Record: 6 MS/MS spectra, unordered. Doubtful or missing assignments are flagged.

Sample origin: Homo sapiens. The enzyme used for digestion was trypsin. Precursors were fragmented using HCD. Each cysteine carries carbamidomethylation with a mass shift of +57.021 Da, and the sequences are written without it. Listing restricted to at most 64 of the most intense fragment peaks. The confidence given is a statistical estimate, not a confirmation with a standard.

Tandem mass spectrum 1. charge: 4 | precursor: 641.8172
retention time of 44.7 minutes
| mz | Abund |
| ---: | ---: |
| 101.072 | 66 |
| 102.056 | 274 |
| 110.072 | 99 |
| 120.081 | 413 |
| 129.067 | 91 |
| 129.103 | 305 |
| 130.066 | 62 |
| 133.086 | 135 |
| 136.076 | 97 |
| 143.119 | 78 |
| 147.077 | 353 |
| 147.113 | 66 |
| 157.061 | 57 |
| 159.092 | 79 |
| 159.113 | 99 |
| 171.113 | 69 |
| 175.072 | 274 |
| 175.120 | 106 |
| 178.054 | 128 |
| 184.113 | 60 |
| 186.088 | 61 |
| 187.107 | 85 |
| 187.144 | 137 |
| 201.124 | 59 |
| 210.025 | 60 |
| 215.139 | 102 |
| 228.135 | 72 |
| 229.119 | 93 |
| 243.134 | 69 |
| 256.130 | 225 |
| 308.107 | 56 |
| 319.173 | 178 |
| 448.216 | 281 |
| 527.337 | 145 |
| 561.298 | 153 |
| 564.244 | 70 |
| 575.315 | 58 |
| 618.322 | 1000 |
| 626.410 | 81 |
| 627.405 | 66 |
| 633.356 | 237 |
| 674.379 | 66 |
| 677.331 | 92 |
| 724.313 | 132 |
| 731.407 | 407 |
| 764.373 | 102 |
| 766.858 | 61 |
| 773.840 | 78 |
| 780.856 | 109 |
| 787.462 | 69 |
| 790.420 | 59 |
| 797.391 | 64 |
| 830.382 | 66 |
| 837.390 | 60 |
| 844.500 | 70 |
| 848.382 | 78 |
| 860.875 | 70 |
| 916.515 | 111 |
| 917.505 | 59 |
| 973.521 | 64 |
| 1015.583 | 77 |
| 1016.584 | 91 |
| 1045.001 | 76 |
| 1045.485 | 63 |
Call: SSVSEDDSHLKVFCELLGLESGR
Estimated confidence: 90%
Competing matches: nothing close
Molecular formula: C108H174N30O40S
Monoisotopic mass: 2563.2224 Da
Precursor error: +6.7 ppm
Share of listed intensity explained: 55%
Measured neutral mass: 2563.240 Da
Residues the ladder does not order: S4-E15, S21-G22
Identified fragments: E immonium (102.056); H immonium (110.072); F immonium (120.081); internal-LG-28 (143.119); a2 (147.077); b2-18 (157.061); internal-SV-28 (159.113); internal-LG (171.113); b2 (175.072); y1 (175.120); internal-SV (187.107); internal-EL-28 (215.139); internal-EL (243.134); b3-18 (256.130); internal-FC (308.107); y3 (319.173); y4 (448.216); y5 (561.298); y6 (618.322); y7 (731.407); y20(3+) (764.373); b15(2+) (860.875)

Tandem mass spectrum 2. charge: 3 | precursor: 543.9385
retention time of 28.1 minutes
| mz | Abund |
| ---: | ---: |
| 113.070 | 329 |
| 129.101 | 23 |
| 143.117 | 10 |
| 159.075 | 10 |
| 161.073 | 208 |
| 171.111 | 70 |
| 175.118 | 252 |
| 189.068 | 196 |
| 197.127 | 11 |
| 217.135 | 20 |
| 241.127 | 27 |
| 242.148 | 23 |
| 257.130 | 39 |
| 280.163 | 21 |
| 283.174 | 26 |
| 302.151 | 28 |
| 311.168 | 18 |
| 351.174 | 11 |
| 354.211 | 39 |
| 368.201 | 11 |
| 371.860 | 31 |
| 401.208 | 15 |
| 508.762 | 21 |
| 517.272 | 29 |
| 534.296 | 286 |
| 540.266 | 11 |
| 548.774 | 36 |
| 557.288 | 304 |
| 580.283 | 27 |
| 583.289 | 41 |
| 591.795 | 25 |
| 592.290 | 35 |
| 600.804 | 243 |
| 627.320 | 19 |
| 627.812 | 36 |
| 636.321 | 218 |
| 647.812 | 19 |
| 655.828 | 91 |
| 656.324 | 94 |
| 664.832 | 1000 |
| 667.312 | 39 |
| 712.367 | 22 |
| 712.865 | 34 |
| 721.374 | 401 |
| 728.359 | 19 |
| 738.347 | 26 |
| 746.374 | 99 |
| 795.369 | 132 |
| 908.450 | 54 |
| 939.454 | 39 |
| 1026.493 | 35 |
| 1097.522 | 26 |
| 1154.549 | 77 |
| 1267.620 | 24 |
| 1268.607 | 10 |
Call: GMLGASPNRPDSSGKR
Estimated confidence: 99%
Competing matches: nothing close
Molecular formula: C65H112N24O23S
Monoisotopic mass: 1628.8053 Da
Precursor error: -7.1 ppm
Share of listed intensity explained: 78%
Measured neutral mass: 1628.794 Da
Residues the ladder does not order: G1-M2, N8-R9, P10-D11, S12-K15
Identified fragments: internal-LG-28 (143.117); internal-AS (159.075); a2 (161.073); internal-LG (171.111); y1 (175.118); b2 (189.068); internal-LGA (242.148); b3 (302.151); internal-PNR (368.201); y9(2+) (508.762); y5-17 (517.272); y5 (534.296); y10-17(2+) (548.774); y10(2+) (557.288); internal-PNRPD (580.283); y11-18(2+) (591.795); y11-17(2+) (592.290); y11(2+) (600.804); y12-18(2+) (627.320); y12-17(2+) (627.812); y12(2+) (636.321); y13-18(2+) (655.828); y13-17(2+) (656.324); y13(2+) (664.832); internal-PNRPDS (667.312); y14-18(2+) (712.367); y14-17(2+) (712.865); y14(2+) (721.374); y7 (746.374)

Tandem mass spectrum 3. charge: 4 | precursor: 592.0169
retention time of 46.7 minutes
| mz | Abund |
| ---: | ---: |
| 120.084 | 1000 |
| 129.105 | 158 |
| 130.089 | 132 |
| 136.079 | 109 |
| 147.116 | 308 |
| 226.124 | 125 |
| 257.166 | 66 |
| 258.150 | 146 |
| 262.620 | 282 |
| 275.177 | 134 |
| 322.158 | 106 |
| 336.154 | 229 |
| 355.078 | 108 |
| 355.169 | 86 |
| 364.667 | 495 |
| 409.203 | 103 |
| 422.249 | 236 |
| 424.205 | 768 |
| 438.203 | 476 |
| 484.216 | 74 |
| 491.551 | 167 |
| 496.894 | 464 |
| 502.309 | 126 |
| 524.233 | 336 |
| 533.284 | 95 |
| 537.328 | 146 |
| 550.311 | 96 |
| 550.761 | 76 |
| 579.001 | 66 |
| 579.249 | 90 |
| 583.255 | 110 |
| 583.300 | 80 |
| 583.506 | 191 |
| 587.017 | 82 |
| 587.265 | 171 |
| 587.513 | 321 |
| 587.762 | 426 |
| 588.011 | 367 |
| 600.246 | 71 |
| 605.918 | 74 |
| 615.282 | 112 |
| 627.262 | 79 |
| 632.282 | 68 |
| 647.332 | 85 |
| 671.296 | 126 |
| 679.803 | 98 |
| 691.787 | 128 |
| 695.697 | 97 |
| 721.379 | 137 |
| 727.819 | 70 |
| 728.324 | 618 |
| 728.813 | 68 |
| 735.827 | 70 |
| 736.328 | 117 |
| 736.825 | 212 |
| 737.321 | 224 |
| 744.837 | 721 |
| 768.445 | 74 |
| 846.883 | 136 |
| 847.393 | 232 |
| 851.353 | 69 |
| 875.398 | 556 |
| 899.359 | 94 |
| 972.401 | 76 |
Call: DRHDFGFPEEEFDGHQFQK
Estimated confidence: 60%
Competing matches: nothing close
Measured neutral mass: 2364.038 Da
Identified fragments: F immonium (120.084); y1-18 (129.105); y1-17 (130.089); y1 (147.116); y2-17 (258.150); b4(2+) (262.620); y2 (275.177); b5(2+) (336.154); b6(2+) (364.667); b3 (409.203); y3 (422.249); b7(2+) (438.203); b4 (524.233); y4-17 (533.284); y4 (550.311); precursor-18(4+) (587.513); precursor-17(4+) (587.762); precursor-17(4+) 13C (588.011); b15(3+) (605.918); b5 (671.296); b6 (728.324); y12-18(2+) (736.825); y12-17(2+) (737.321); a7 (847.393); b7 (875.398); b15-18(2+) (899.359); b16(2+) (972.401)

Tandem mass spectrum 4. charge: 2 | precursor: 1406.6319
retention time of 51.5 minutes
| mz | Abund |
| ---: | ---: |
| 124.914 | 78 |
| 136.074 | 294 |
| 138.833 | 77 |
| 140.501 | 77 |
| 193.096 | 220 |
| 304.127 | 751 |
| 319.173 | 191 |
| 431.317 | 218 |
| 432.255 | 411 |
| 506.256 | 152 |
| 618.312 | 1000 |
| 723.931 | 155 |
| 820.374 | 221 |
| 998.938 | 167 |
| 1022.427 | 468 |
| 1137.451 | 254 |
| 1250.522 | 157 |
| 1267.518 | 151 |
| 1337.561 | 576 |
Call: GYTALSQSPDENLVSLDSDSDGELGSR
Estimated confidence: 90%
Competing matches: nothing close
Molecular formula: C115H182N32O50
Monoisotopic mass: 2811.2683 Da
Precursor error: -6.8 ppm
Share of listed intensity explained: 84%
Measured neutral mass: 2811.249 Da
Residues the ladder does not order: G1-L5, S6-V14, S18-D19, S20-D21, G22-E23, G25-R27
Identified fragments: Y immonium (136.074); a2 (193.096); b3-18 (304.127); y3 (319.173); y4 (432.255); b5 (506.256); y6 (618.312); y8 (820.374); y10 (1022.427); y11 (1137.451); y12 (1250.522); y13 (1337.561)

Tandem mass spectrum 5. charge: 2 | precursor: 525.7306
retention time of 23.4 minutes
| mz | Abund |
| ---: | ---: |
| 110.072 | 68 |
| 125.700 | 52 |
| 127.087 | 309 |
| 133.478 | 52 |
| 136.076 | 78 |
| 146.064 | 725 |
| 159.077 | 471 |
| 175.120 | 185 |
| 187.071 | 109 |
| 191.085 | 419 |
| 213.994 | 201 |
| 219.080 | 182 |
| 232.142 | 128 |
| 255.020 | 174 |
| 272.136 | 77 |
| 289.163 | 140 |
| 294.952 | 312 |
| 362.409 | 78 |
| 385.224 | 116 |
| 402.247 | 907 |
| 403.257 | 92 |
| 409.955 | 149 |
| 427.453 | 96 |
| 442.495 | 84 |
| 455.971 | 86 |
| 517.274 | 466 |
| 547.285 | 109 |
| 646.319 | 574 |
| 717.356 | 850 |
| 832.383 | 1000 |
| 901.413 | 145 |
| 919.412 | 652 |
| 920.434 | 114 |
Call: MSN[Deamidated]AEDLNR
Estimated confidence: 99%
Competing matches: nothing close
Molecular formula: C40H67N13O18S
Monoisotopic mass: 1049.4448 Da
Precursor error: +1.8 ppm
Share of listed intensity explained: 67%
Measured neutral mass: 1049.447 Da
Residues the ladder does not order: none
Identified fragments: internal-N[Deamidated]A-28 (159.077); y1 (175.120); internal-N[Deamidated]A (187.071); a2 (191.085); b2 (219.080); y2-17 (272.136); y2 (289.163); y3-17 (385.224); y3 (402.247); y4 (517.274); y5 (646.319); y6 (717.356); y7 (832.383); y8 (919.412)

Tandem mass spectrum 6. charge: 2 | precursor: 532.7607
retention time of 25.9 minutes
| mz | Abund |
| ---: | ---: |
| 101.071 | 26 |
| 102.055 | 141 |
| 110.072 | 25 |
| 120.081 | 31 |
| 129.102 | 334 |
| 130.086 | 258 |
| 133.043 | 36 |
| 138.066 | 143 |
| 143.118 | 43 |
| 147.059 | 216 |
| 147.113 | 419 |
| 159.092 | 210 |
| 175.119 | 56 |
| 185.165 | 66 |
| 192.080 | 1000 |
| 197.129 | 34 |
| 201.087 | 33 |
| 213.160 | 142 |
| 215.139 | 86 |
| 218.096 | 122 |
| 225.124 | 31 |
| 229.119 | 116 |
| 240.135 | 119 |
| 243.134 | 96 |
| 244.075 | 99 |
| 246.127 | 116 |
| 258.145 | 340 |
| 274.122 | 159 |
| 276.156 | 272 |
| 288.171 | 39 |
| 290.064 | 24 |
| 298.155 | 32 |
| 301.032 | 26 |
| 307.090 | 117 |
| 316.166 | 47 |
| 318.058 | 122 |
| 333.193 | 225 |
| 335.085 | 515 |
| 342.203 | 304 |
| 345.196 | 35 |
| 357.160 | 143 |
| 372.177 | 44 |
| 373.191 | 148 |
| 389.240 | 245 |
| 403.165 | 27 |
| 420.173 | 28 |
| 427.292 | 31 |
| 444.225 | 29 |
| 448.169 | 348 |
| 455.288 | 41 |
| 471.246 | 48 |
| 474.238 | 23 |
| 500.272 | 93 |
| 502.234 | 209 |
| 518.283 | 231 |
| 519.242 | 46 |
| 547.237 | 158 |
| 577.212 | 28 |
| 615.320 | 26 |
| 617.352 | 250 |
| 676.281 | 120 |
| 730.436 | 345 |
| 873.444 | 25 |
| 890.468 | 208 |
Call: [Carbamyl]-MCLVEIEK
Estimated confidence: 99%
Competing matches: nothing close
Molecular formula: C44H77N11O15S2
Monoisotopic mass: 1063.5042 Da
Precursor error: +2.5 ppm
Share of listed intensity explained: 69%
Measured neutral mass: 1063.507 Da
Residues the ladder does not order: none
Identified fragments: E immonium (102.055); y1-18 (129.102); y1-17 (130.086); C(cam) immonium (133.043); a1 (147.059); y1 (147.113); internal-LV-28 (185.165); internal-LV (213.160); internal-EI-28 (215.139); internal-EI-18 (225.124); internal-VE (229.119); internal-EI (243.134); internal-CL-28 (246.127); y2-18 (258.145); internal-CL (274.122); y2 (276.156); a2 (307.090); b2 (335.085); internal-LVE (342.203); internal-EIE (372.177); internal-CLV (373.191); y3 (389.240); a3 (420.173); b3 (448.169); internal-LVEI (455.288); internal-VEIE (471.246); y4-18 (500.272); internal-CLVE (502.234); y4 (518.283); a4 (519.242); b4 (547.237); y5 (617.352); b5 (676.281); y6 (730.436); y7-17 (873.444); y7 (890.468)